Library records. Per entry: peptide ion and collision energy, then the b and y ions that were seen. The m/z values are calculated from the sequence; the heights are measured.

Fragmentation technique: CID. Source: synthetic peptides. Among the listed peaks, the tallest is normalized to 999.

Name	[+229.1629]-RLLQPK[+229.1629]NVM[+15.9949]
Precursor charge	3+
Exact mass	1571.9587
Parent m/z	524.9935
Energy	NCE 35
idx,mz,Rel. Int.,Ion
1,833.475,294,y5
2,740.498,411,b4
3,736.422,59,y4
4,704.464,999,b8^2
5,654.929,646,b7^2
6,612.439,235,b3
7,597.908,470,b6^2
8,499.355,176,b2
9,481.271,352,y6^2
10,419.279,118,b5^2
11,417.241,529,y5^2
12,386.271,176,b1
13,379.165,411,y3
14,370.753,999,b4^2
15,368.715,118,y4^2
16,306.723,294,b3^2
17,265.122,118,y2
18,250.181,59,b2^2
19,193.639,59,b1^2
20,166.053,118,y1
END

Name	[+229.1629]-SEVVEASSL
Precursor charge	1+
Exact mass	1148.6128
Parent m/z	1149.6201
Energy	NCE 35
idx,mz,Rel. Int.,Ion
1,1018.525,230,b8
2,931.493,669,b7
3,844.461,909,b6
4,773.424,999,b5
5,644.382,509,b4
6,545.313,440,b3
7,446.245,270,b2
END

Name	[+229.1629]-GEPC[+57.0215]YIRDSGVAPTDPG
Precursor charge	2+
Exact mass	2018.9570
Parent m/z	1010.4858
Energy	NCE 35
idx,mz,Rel. Int.,Ion
1,1534.752,20,b12
2,1220.593,20,b8
3,949.465,10,b6
4,924.443,999,b15^2
5,915.405,30,y10
6,867.394,20,y16^2
7,836.381,10,b5
8,767.880,80,b12^2
9,732.361,20,b11^2
10,610.800,10,b8^2
11,486.219,10,y5
12,416.234,20,b2
END

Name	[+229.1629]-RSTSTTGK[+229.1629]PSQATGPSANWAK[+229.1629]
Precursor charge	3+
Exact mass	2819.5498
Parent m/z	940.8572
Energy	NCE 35
idx,mz,Rel. Int.,Ion
1,1761.986,20,b13
2,1660.938,10,b12
3,1543.807,60,y13
4,1359.722,20,y11
5,1277.758,60,b8
6,1231.663,80,y10
7,1223.148,50,b20^2
8,1218.150,50,y20^2
9,1187.629,40,b19^2
10,1174.634,30,y19^2
11,1160.626,30,y9
12,1124.110,20,y18^2
13,1094.590,110,b18^2
14,1080.594,30,y17^2
15,1059.578,120,y8
16,1037.568,50,b17^2
17,1030.070,20,y16^2
18,1002.557,70,y7
19,979.547,20,y15^2
20,958.534,20,b15^2
21,920.500,140,b7
22,910.007,170,b14^2
23,905.504,999,y6
24,881.497,90,b13^2
25,863.478,30,b6
26,830.973,50,b12^2
27,818.472,60,y5
28,795.454,90,b11^2
29,772.407,20,y13^2
30,762.431,30,b5
31,747.435,40,y4
32,731.425,50,b10^2
33,723.881,10,y12^2
34,687.909,10,b9^2
35,639.383,90,b8^2
36,633.392,40,y3
37,616.335,20,y10^2
38,574.351,10,b3
39,530.293,20,y8^2
40,473.303,80,b2
41,447.313,30,y2
42,376.276,50,y1
END

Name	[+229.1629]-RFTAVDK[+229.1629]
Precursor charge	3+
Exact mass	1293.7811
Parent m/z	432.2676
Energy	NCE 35
idx,mz,Rel. Int.,Ion
1,919.520,60,b6
2,909.524,20,y6
3,804.493,20,b5
4,762.456,50,y5
5,705.424,70,b4
6,661.408,130,y4
7,634.387,30,b3
8,590.371,280,y3
9,533.340,140,b2
10,491.303,879,y2
11,460.264,999,b6^2
12,455.266,10,y6^2
13,402.750,290,b5^2
14,386.271,100,b1
15,381.732,10,y5^2
16,376.276,969,y1
17,353.216,160,b4^2
18,331.208,50,y4^2
19,317.697,130,b3^2
20,295.689,120,y3^2
21,267.173,20,b2^2
22,246.155,40,y2^2
23,193.639,70,b1^2
END

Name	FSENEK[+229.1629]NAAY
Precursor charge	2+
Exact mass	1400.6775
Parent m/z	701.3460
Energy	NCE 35
idx,mz,Rel. Int.,Ion
1,1149.574,65,b8
2,1078.537,65,b7
3,1038.542,87,y7
4,964.494,174,b6
5,924.499,54,y6
6,795.456,119,y5
7,627.812,43,y9^2
8,610.809,999,b9^2
9,607.236,54,b5
10,584.296,195,y8^2
11,575.291,500,b8^2
12,539.772,293,b7^2
13,519.775,152,y7^2
14,482.750,22,b6^2
15,478.193,22,b4
16,462.753,11,y6^2
17,438.198,33,y4
18,398.232,11,y5^2
19,364.150,22,b3
20,324.155,11,y3
21,253.118,22,y2
END

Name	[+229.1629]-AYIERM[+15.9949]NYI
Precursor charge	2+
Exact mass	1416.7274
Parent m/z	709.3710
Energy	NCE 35
idx,mz,Rel. Int.,Ion
1,1123.577,30,b7
2,1117.535,270,y8
3,1009.534,20,b6
4,954.471,140,y7
5,862.498,140,b5
6,841.387,100,y6
7,643.824,999,b8^2
8,577.355,430,b3
9,562.292,370,b7^2
10,556.244,50,y4
11,505.271,40,b6^2
12,464.271,390,b2
13,431.753,310,b5^2
14,356.676,20,y5^2
15,301.207,260,b1
16,295.165,30,y2
END

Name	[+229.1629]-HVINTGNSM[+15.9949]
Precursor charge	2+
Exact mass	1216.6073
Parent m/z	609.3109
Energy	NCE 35
idx,mz,Rel. Int.,Ion
1,1052.569,264,b8
2,965.537,632,b7
3,851.494,309,b6
4,794.472,367,b5
5,752.324,132,y7
6,693.424,529,b4
7,639.240,338,y6
8,579.382,970,b3
9,526.788,999,b8^2
10,525.197,309,y5
11,483.272,294,b7^2
12,466.298,264,b2
13,426.250,44,b6^2
14,424.150,103,y4
15,397.740,59,b5^2
16,367.229,147,b1
17,347.216,15,b4^2
18,253.085,250,y2
END